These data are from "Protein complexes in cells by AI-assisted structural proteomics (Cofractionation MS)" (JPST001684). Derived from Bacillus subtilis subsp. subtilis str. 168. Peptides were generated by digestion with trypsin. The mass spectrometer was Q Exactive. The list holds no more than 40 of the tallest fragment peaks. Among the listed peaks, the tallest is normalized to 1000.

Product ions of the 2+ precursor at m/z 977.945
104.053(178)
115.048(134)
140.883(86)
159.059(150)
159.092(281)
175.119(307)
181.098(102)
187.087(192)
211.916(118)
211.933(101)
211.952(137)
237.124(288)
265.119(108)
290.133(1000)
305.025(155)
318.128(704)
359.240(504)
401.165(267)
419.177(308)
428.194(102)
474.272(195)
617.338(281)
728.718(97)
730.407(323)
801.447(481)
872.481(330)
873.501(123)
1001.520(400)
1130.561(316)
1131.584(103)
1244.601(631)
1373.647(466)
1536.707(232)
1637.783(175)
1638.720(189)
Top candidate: MWTYENEEAAIE[Methyl]DALR (highly likely, 85%)
Intensity explained: 78%; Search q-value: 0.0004; Protein: Leucine dehydrogenase (yqiT, P54531); Species: Bacillus subtilis; Neutral mass: 1953.875 Da; Residues whose order the peaks leave open: M1-W2, I11-E12, A14-L15
Fragment assignments:
104.053(178) = immonium M
115.048(134) = ?
140.883(86) = ?
159.059(150) = ?
159.092(281) = immonium W
175.119(307) = y1
181.098(102) = ?
187.087(192) = ?
211.916(118) = ?
211.933(101) = ?
211.952(137) = ?
237.124(288) = internal-TY-CO
265.119(108) = internal-TY
290.133(1000) = a2
305.025(155) = ?
318.128(704) = b2
359.240(504) = y3
401.165(267) = b3-H2O
419.177(308) = b3
428.194(102) = ?
474.272(195) = y4
617.338(281) = ?
728.718(97) = ?
730.407(323) = y6
801.447(481) = y7
872.481(330) = y8
873.501(123) = ?
1001.520(400) = y9
1130.561(316) = y10
1131.584(103) = ?
1244.601(631) = y11
1373.647(466) = y12
1536.707(232) = y13
1637.783(175) = y14
1638.720(189) = ?